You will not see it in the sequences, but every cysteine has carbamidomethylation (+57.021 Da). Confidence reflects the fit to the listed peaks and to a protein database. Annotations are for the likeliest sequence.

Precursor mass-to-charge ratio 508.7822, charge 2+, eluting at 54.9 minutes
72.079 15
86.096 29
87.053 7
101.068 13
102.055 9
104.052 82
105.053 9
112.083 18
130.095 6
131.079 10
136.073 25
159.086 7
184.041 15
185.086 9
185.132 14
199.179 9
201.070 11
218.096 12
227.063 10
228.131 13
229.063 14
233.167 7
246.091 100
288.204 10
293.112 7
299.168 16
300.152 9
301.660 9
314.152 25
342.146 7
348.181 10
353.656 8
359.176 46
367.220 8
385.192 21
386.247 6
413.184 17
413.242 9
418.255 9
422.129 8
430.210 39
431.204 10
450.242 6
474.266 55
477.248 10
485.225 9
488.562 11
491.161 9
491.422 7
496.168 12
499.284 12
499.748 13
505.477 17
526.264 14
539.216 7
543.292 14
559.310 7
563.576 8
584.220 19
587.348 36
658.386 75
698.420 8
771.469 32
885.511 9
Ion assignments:
288.204	y2
474.266	y4
587.348	y5
658.386	y6
771.469	y7
885.511	y8
246.091	b2
359.176	b3
430.210	b4
543.292	b5
229.063	b2-NH3
342.146	b3-NH3
413.184	b4-NH3
526.264	b5-NH3
218.096	a2
299.168	internal-NLA
300.152	internal-IGE
86.096	immonium L/I
102.055	immonium E
104.052	immonium M
Matches:
1. MNLAIGEIR, near certain
Modifications: none; Chemical formula: C43H77N13O13S; Monoisotopic mass: 1015.5485 Da; Precursor error: +1.4 ppm; Matched intensity: 56%; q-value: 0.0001; Residues whose order the peaks leave open: G6-E7, I8-R9

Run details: The analysed material came from Morus alba. The peptides result from digestion with trypsin. Spectra were acquired by CID fragmentation; the instrument was 6550 iFunnel Q-TOF LC/MS.